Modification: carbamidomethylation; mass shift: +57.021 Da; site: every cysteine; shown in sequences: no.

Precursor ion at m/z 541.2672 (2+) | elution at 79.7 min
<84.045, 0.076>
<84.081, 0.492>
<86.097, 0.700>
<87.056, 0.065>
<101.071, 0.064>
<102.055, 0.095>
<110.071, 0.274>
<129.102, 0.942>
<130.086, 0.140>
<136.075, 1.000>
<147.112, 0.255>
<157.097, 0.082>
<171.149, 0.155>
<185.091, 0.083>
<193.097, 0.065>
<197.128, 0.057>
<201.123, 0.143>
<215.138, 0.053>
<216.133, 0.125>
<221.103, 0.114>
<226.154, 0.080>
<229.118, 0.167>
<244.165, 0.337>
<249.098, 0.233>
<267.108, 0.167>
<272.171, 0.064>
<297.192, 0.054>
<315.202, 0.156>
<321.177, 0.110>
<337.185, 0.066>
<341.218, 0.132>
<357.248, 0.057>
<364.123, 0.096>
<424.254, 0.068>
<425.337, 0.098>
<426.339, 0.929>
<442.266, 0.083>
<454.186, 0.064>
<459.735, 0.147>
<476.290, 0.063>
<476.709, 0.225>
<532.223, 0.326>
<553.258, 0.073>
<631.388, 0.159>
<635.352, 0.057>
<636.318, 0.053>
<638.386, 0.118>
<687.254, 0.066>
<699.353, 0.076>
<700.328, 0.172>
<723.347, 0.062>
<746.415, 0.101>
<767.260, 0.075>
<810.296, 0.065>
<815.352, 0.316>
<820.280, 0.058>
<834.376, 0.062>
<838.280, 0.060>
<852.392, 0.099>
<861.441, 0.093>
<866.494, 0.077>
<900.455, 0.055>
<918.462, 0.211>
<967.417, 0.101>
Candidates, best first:
- YGDDLRNTK - 99%
Modified residues: none; Molecular formula: C45H72N14O17; Backbone bonds with an ion: 6 of 8; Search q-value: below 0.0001; Source protein: Keratin 5 (krt5, F1QV31); Residues: 362-370; Observed mass: 1080.520 Da
Identified fragments: [(136.075, "imm. Y"), (129.102, "y1-H2O"), (86.097, "imm. L/I"), (84.081, "imm. K-NH3"), (147.112, "y1"), (918.462, "y8"), (631.388, "y5"), (459.735, "y8^2"), (130.086, "y1-NH3"), (746.415, "y6"), (861.441, "y7"), (87.056, "imm. N"), (193.097, "a2"), (834.376, "b7"), (900.455, "y8-H2O")]
Apparently also in the isolation window: IDESSEVSSK (2+, m/z 540.76): b2 229.118, y3 321.177, b5 532.223, y6 636.318, y7 723.347, y8 852.392, y9 967.417

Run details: Taxon: Danio rerio. Recorded for this sample: material: whole brain homogenate. Digestion enzyme: trypsin. Recorded on Q Exactive.